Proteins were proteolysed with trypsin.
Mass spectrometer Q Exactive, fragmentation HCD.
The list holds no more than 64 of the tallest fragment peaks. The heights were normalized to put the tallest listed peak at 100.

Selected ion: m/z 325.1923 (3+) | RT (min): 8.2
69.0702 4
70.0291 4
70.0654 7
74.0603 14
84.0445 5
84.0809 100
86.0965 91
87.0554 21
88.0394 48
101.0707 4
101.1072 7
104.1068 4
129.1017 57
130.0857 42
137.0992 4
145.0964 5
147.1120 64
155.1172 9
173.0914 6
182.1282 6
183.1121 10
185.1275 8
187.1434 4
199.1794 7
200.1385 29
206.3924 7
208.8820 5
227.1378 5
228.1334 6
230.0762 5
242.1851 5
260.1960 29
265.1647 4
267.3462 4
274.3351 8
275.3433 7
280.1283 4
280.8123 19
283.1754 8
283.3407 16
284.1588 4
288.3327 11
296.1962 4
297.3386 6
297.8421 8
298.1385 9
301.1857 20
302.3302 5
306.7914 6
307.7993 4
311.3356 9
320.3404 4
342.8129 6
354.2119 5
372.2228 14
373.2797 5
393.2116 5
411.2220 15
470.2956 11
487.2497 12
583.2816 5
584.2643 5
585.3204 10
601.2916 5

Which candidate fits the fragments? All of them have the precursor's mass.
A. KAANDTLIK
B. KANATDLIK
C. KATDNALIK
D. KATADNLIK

D, that is, KATADNLIK. Series b and y, matched ions: 7 for A, 7 for B, 8 for C and 10 for D.

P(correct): 99%
Matched peaks: 74.0603 y1++, 84.0809 immonium K-NH3, 86.0965 immonium L/I, 87.0554 immonium N, 88.0394 immonium D, 101.1072 a1, 129.1017 y1-H2O, 130.0857 y1-NH3, 145.0964 int(AT-CO), 147.1120 y1, 173.0914 int(AT), 182.1282 b2-H2O, 183.1121 b2-NH3, 187.1434 y3++, 200.1385 b2, 228.1334 int(NL), 230.0762 int(DN), 242.1851 y2-H2O, 260.1960 y2, 283.1754 b3-H2O, 284.1588 b3-NH3, 301.1857 b3, 354.2119 b4-H2O, 372.2228 b4, 373.2797 y3, 470.2956 y4-NH3, 487.2497 b5, 583.2816 b6-H2O, 584.2643 b6-NH3, 585.3204 y5-NH3, 601.2916 b6